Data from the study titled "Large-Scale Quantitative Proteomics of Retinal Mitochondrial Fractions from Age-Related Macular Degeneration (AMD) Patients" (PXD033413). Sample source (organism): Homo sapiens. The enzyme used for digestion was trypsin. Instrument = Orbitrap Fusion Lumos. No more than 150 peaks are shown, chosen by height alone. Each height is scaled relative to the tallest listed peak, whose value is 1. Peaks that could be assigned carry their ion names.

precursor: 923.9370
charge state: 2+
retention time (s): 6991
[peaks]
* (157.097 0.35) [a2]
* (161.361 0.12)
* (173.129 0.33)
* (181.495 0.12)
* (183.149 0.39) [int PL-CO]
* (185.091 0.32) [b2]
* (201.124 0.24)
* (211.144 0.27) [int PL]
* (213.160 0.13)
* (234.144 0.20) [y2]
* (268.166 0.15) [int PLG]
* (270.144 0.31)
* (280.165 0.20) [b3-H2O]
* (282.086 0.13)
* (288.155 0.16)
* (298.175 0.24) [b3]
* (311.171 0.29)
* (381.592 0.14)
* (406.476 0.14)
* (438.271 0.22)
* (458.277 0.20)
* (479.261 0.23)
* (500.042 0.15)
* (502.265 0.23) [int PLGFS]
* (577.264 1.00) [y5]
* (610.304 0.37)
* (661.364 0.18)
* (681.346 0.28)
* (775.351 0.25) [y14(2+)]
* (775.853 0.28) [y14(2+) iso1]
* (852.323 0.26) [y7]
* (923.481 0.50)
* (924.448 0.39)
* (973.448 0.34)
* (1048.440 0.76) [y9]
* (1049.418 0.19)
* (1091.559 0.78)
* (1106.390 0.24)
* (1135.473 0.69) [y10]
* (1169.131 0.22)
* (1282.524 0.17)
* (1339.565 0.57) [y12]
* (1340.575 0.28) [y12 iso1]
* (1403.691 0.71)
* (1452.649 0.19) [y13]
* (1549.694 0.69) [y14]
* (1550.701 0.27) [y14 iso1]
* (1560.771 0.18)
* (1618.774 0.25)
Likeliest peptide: SPLPLGFSPVC(cam)DPMDSK
Estimated confidence: 99%
Alternatives: none
Calculated monoisotopic mass: 1845.8641 Da; Intensity explained: 50%; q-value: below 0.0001; Protein: Multivesicular body subunit 12A (MVB12A, Q96EY5); Measured neutral mass: 1845.859 Da; Residues the ladder does not order: S1-P2, G6-F7, P9-V10, C11-D12, P13-D15, S16-K17